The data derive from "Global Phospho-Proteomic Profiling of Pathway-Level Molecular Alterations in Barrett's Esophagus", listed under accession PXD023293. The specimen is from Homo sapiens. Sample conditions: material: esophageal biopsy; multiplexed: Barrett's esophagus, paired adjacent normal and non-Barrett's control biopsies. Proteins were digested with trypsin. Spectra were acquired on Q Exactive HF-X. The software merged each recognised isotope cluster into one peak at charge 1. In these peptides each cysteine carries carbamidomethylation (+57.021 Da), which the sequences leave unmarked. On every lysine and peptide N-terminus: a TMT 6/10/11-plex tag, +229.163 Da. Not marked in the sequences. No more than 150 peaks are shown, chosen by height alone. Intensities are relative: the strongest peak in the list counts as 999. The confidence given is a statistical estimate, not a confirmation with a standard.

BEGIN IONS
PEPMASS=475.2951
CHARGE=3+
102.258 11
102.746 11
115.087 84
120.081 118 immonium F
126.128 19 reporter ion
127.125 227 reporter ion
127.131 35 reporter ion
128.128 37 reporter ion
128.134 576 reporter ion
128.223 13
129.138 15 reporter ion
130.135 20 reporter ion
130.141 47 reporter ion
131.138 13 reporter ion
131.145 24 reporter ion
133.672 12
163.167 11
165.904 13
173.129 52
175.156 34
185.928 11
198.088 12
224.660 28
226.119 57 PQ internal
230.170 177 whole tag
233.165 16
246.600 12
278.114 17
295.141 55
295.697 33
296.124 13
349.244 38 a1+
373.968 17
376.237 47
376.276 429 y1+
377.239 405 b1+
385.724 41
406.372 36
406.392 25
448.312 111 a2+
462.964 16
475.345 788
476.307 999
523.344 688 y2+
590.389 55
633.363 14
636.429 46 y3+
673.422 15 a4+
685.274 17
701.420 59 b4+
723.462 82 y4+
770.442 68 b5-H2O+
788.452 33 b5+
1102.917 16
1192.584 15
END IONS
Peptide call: FVPQSLFK (0.99)
Modified residues: only the fixed ones; Molecular formula: C64[13C]8H112N12[15N]2O15; Intensity explained: 57%; Backbone bonds with an ion: 5 of 7; Source protein: Gastric triacylglycerol lipase (LIPF, P07098); Protein positions: 216-223; Observed mass: 1422.863 Da; Order not fixed by the main ion series: V2-Q4